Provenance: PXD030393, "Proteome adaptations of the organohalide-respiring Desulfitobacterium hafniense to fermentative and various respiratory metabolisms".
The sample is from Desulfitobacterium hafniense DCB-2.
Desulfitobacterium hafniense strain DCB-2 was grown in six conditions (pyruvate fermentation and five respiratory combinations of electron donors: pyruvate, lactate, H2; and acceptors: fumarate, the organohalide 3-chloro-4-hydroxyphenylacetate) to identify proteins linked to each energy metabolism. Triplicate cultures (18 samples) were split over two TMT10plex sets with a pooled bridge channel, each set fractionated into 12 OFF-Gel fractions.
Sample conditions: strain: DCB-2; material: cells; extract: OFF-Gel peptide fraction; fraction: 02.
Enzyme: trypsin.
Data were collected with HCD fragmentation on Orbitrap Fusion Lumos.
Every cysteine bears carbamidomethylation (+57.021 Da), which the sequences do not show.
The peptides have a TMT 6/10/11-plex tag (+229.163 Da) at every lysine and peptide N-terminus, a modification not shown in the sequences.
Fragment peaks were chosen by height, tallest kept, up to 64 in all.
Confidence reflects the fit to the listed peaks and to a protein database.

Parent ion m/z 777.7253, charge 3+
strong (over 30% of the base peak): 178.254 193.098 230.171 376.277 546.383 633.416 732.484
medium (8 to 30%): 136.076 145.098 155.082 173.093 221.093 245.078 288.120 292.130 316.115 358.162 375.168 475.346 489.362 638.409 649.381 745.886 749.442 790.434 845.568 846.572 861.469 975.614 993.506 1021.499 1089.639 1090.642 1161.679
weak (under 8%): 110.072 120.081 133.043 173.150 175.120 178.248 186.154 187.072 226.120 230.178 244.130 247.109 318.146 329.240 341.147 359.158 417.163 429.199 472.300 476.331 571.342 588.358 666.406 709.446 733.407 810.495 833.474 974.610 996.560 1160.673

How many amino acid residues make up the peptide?
Length: 17 residues.

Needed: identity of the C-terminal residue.
The residue is lysine (K).

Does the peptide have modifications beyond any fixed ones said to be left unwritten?
The answer is no.

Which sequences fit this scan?
1. LEFNGACPGCGETAYVK 99%

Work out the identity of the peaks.
376.277 y1
475.346 y2
638.409 y3
709.446 y4
810.495 y5
996.560 y7
472.300 b2
733.407 b4
790.434 b5
861.469 b6
1021.499 b7
833.474 a6
993.506 a7
120.081 imm(F)
133.043 imm(C(cam))
136.076 imm(Y)
230.171 intact tag

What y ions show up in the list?
y1, y2, y3, y4, y5 and y7.

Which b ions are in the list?
b2, b4, b5, b6 and b7.

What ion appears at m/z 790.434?
m/z 790.434 is b5: the first 5 residues (LEFNG), charge 1+.